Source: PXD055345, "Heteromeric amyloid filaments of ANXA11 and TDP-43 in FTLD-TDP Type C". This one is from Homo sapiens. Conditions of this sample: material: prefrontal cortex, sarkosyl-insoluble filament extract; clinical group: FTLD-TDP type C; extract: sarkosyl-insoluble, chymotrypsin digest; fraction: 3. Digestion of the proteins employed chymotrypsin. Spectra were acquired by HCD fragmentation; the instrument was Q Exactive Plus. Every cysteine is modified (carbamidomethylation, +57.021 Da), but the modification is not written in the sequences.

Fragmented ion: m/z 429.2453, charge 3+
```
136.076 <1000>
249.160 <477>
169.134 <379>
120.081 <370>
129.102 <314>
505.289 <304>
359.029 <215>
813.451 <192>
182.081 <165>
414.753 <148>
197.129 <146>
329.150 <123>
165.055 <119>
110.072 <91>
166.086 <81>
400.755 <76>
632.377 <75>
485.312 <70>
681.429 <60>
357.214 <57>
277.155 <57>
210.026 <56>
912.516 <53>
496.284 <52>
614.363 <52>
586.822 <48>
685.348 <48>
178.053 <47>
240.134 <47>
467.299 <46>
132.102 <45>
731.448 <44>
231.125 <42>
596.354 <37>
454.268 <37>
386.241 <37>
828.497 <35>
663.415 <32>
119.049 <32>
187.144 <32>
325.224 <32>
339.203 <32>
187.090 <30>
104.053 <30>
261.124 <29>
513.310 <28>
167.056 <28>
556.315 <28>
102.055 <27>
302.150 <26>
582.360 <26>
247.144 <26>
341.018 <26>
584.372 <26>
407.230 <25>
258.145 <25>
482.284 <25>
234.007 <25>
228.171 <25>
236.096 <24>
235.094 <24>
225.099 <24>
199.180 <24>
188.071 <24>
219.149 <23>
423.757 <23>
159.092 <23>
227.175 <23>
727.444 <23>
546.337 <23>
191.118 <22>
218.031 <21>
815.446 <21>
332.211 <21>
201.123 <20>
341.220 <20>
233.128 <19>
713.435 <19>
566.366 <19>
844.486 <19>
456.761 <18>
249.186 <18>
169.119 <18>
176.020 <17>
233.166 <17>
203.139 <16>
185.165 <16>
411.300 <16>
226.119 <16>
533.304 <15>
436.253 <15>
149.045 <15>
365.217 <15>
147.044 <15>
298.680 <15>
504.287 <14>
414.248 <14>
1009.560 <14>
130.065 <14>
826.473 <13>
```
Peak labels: 182.081 -> y1 +Y; 329.150 -> y2 +F; 556.315 -> y4 +KV; 685.348 -> y5 +E; 813.451 -> y6 +K; 407.230 -> y6 2+; 912.516 -> y7 +V; 456.761 -> y7 2+; 1009.560 -> y8 +P; 505.289 -> y8 2+; 586.822 -> y9 2+ +Y; 277.155 -> b2 +LY; 496.284 -> y8-H2O 2+; 249.160 -> a2; 169.134 -> internal PV-CO; 197.129 -> internal PV; 219.149 -> internal VF-CO; 228.171 -> internal VK; 233.128 -> internal YP-CO; 240.134 -> internal KE-H2O; 247.144 -> internal VF; 258.145 -> internal KE; 261.124 -> internal YP; 325.224 -> internal PVK; 339.203 -> internal VKE-H2O; 357.214 -> internal VKE; 386.241 -> internal KEK; 454.268 -> internal PVKE; 485.312 -> internal VKEK; 582.360 -> internal PVKEK; 681.429 -> internal PVKEKV; 102.055 -> Imm-E; 120.081 -> Imm-F; 136.076 -> Imm-Y
Likeliest peptide: LYPVKEKVFY
Posterior probability: 0.99
Mods: none; Theoretical neutral mass: 1284.7118 Da; Cleavages seen: 8 of 9; Species: Homo sapiens; Neutral mass: 1284.714 Da; Residues whose order the peaks leave open: K7-V8